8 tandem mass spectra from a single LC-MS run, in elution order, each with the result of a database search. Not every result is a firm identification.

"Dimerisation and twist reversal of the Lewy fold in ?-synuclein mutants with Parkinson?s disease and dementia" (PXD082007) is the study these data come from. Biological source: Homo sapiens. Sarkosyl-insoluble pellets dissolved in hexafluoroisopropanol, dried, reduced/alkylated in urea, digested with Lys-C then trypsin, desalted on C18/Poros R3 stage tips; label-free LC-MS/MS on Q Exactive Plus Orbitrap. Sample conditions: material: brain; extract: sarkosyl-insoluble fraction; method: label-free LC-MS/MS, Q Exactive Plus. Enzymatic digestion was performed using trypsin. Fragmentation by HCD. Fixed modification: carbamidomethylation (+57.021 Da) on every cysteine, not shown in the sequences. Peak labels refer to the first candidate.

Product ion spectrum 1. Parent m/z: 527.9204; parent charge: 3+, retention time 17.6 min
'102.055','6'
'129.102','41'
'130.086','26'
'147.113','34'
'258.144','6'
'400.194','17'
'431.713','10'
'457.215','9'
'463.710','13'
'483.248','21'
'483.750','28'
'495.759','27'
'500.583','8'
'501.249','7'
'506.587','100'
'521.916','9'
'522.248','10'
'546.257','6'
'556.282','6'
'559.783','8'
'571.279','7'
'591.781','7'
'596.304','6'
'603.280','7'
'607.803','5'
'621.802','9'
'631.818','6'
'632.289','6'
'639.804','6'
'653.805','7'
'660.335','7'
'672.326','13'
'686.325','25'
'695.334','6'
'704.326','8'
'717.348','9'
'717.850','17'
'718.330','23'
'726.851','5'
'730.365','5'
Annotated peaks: 147.11 is y1 | 591.78 is y10(2+) | 400.19 is b4 | 457.22 is b5 | 556.28 is b6 | 546.26 is b10(2+) | 603.28 is b11(2+) | 653.81 is b12(2+) | 718.33 is b13(2+) | 129.10 is y1-18 | 130.09 is y1-17 | 258.14 is y2-18 | 559.78 is y10-64(2+) | 704.33 is y13-18(2+) | 506.59 is precursor-64(3+) | 521.92 is precursor-18(3+) | 522.25 is precursor-17(3+) | 102.06 is immonium E
Sequence: RGADGVMRTM[Oxidation]NTEK
Confidence: low, 50%
Not ruled out: RGADGVM[Oxidation]RTMNTEK [low, 50%]
Localization is not certain.
Taxon: Homo sapiens

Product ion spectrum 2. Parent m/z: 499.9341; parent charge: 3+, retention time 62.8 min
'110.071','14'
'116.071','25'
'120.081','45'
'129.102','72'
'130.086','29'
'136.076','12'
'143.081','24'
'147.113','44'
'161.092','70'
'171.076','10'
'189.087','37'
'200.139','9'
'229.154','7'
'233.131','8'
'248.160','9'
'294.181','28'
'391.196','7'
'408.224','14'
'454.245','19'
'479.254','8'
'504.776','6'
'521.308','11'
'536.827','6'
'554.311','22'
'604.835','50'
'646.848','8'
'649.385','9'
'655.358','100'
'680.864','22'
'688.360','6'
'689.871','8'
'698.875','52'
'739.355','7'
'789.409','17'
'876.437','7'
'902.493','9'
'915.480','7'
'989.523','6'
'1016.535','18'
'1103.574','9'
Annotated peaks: 147.11 is y1 | 294.18 is y2 | 408.22 is y3 | 521.31 is y4 | 504.78 is y8(2+) | 554.31 is y9(2+) | 604.84 is y10(2+) | 655.36 is y11(2+) | 698.88 is y12(2+) | 189.09 is b2 | 129.10 is y1-18 | 130.09 is y1-17 | 391.20 is y3-17 | 646.85 is y11-17(2+) | 689.87 is y12-18(2+) | 171.08 is b2-18 | 161.09 is a2 | 120.08 is immonium F
Sequence: TSTTVRTTEINFK
Confidence: high, 99%
Not ruled out: none close
Calculated mass: 1496.7835 Da

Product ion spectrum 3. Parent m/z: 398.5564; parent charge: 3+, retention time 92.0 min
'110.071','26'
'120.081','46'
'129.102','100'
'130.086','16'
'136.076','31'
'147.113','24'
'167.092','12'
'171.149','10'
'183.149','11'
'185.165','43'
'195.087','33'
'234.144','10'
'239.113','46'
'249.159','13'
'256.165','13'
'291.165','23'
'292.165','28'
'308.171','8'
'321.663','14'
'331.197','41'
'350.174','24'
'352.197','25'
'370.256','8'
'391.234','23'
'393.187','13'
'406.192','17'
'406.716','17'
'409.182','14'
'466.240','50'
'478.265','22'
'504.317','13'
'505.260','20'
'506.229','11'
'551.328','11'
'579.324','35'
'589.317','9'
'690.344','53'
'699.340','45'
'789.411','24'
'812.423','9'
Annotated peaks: 147.11 is y1 | 234.14 is y2 | 331.20 is y3 | 478.27 is y4 | 690.34 is y6 | 789.41 is y7 | 504.32 is b4 | 129.10 is y1-18 | 130.09 is y1-17 | 249.16 is a2 | 391.23 is internal-YKV | 120.08 is immonium F | 136.08 is immonium Y
Sequence: LYKVPDFPSK
Confidence: high, 99%
Not ruled out: none close
Calculated mass: 1192.6492 Da; Taxon: Homo sapiens

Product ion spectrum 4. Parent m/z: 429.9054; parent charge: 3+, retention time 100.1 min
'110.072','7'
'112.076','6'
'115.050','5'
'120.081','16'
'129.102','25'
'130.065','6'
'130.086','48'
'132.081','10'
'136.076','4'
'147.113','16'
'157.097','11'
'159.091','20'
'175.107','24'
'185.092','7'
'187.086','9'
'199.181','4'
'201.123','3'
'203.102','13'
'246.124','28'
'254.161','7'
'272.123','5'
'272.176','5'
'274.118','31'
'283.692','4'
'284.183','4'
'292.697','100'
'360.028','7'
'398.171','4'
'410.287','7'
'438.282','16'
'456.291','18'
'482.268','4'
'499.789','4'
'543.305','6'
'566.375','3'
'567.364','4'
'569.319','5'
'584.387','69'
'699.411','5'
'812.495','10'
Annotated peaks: 147.11 is y1 | 584.39 is y5 | 292.70 is y5(2+) | 699.41 is y6 | 812.50 is y7 | 499.79 is y8(2+) | 543.31 is y9(2+) | 203.10 is b2 | 129.10 is y1-18 | 130.09 is y1-17 | 201.12 is y2-17 | 567.36 is y5-17 | 284.18 is y5-17(2+) | 185.09 is b2-18 | 272.12 is b3-18 | 175.11 is a2 | 246.12 is internal-SW-28 | 254.16 is internal-PR | 274.12 is internal-SW | 438.28 is internal-PRLA | 482.27 is internal-LDPR | 159.09 is immonium W
Sequence: TTSWLDPRLAK
Confidence: high, 99%
Not ruled out: none close
Calculated mass: 1286.6983 Da; Taxon: Homo sapiens

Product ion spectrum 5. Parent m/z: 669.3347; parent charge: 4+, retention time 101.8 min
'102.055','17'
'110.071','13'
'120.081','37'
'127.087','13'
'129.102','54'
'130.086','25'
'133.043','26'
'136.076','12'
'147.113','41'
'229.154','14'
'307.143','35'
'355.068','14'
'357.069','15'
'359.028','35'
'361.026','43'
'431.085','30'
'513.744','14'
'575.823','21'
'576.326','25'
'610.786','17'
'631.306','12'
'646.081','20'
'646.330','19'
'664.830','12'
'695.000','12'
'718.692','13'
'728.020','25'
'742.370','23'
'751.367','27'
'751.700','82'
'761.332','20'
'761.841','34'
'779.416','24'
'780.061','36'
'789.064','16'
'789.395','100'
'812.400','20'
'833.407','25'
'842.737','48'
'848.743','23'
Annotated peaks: 147.11 is y1 | 779.42 is y13(2+) | 631.31 is b6 | 129.10 is y1-18 | 130.09 is y1-17 | 664.83 is precursor-18(4+) | 102.06 is immonium E
Sequence: KDSTQAEEDLSEQEQNQLNVLKK
Confidence: low, 60%
Not ruled out: none close

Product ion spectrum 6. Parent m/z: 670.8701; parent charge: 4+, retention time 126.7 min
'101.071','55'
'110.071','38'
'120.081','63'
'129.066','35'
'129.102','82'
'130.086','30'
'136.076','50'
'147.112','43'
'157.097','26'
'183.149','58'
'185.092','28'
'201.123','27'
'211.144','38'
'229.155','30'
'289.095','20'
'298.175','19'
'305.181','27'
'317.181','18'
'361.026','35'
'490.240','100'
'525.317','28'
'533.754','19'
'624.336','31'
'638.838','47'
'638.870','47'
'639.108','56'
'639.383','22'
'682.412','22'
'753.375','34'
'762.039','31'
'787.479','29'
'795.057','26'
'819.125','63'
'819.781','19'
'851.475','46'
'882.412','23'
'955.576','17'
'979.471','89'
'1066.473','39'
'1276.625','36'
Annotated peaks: 147.11 is y1 | 305.18 is y3 | 624.34 is y6 | 753.38 is y7 | 882.41 is y8 | 979.47 is y9 | 490.24 is y9(2+) | 533.75 is y10(2+) | 1276.63 is y12 | 819.13 is y24(3+) | 851.48 is y25(3+) | 129.07 is b2 | 129.10 is y1-18 | 130.09 is y1-17 | 201.12 is y2-17 | 101.07 is a2 | 157.10 is internal-GV | 183.15 is internal-PL-28 | 185.09 is internal-PS | 211.14 is internal-PL | 298.18 is internal-PLS | 136.08 is immonium Y
Sequence: GAPSGTVRIGVAKPLPLSPEEGYVSAK
Confidence: fairly high, 90%
Not ruled out: none close
Calculated mass: 2679.4596 Da; Taxon: Homo sapiens

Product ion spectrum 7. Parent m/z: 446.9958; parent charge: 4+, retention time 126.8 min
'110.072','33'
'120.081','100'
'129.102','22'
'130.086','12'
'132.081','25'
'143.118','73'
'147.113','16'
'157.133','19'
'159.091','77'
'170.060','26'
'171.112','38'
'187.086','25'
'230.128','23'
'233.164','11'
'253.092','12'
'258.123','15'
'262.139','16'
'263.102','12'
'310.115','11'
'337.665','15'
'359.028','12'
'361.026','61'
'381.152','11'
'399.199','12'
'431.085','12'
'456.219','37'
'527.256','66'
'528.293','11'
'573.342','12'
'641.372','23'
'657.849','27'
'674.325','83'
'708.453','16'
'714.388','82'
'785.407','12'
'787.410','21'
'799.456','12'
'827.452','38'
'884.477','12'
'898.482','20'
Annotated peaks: 147.11 is y1 | 262.14 is y2 | 399.20 is y3 | 456.22 is y4 | 527.26 is y5 | 674.33 is y6 | 337.67 is y6(2+) | 787.41 is y7 | 657.85 is y12(2+) | 714.39 is y13(2+) | 171.11 is b2 | 827.45 is b7 | 884.48 is b8 | 129.10 is y1-18 | 130.09 is y1-17 | 143.12 is a2 | 799.46 is a7 | 230.13 is internal-AW-28 | 253.09 is internal-HD | 258.12 is internal-AW | 310.12 is internal-GHD | 381.15 is internal-AGHD | 110.07 is immonium H | 120.08 is immonium F | 159.09 is immonium W
Sequence: VAWLNRSGIIFAGHDK selected as M+1
Confidence: fairly high, 90%
Not ruled out: none close
Calculated mass: 1782.9529 Da

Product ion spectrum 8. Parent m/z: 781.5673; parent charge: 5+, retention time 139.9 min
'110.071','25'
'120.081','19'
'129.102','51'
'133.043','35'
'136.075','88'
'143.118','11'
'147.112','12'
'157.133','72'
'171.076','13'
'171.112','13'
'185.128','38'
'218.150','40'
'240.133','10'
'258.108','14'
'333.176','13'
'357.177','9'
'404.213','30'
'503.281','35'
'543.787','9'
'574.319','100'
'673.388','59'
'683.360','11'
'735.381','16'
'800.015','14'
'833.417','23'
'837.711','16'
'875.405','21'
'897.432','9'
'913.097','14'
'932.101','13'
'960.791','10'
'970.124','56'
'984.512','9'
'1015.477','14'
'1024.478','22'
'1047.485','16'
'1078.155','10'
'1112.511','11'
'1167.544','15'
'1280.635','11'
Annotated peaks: 147.11 is y1 | 218.15 is y2 | 333.18 is y3 | 404.21 is y4 | 503.28 is y5 | 574.32 is y6 | 673.39 is y7 | 833.42 is y8 | 1167.54 is y11 | 1280.64 is y12 | 185.13 is b2 | 897.43 is b8 | 800.02 is b19(3+) | 837.71 is b20(3+) | 875.41 is b21(3+) | 913.10 is b22(3+) | 932.10 is b23(3+) | 970.12 is b24(3+) | 1024.48 is b25(3+) | 129.10 is y1-18 | 157.13 is a2 | 143.12 is internal-LG-28 | 171.11 is internal-LG | 258.11 is internal-EQ | 357.18 is internal-AVAD | 110.07 is immonium H | 133.04 is immonium C(cam) | 136.08 is immonium Y
Sequence: ALEQKPDDAQYYCQRAYCHILLGNYCVAVADAK
Confidence: high, 99%
Not ruled out: none close
Calculated mass: 3902.8179 Da; Taxon: Homo sapiens